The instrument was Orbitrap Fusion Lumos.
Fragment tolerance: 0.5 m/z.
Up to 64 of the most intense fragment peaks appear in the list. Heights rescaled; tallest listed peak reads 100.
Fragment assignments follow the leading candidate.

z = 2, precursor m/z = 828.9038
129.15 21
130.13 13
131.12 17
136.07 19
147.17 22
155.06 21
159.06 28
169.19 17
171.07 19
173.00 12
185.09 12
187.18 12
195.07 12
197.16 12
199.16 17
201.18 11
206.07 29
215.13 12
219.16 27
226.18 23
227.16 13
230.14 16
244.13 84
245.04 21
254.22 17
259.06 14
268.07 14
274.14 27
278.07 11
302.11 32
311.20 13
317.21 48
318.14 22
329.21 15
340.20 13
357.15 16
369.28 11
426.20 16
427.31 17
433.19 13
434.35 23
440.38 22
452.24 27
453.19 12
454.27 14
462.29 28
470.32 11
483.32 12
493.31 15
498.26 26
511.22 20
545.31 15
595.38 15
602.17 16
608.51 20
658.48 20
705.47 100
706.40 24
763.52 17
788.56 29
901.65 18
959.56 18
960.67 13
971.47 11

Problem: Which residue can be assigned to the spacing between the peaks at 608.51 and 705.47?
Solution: That is a gap of 96.96, so it matches proline (P) (residue mass 97.05).

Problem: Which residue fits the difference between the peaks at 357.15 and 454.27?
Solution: The gap amounts to 97.12; the matching residue is proline (P) at residue mass 97.05.

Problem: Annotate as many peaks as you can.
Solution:
129.15	y1-18
147.17	y1
171.07	a2
199.16	b2
226.18	y2-18
244.13	y2
329.21	a4
340.20	b4-17
357.15	b4
426.20	a5
440.38	y4
454.27	b5
483.32	a6
493.31	b6-18 or y5-18
511.22	b6 or y5
608.51	y6
658.48	b7
705.47	y7
706.40	y7 isotope
788.56	y8-98
901.65	y9-98

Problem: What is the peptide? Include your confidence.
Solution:
#1 [-17.0265]-QSGTPGFLT[+79.9663]PPAPVPK | 0.95

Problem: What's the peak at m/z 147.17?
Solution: The ion at m/z 147.17 is y1, corresponding to the last residue (K), charge 1+.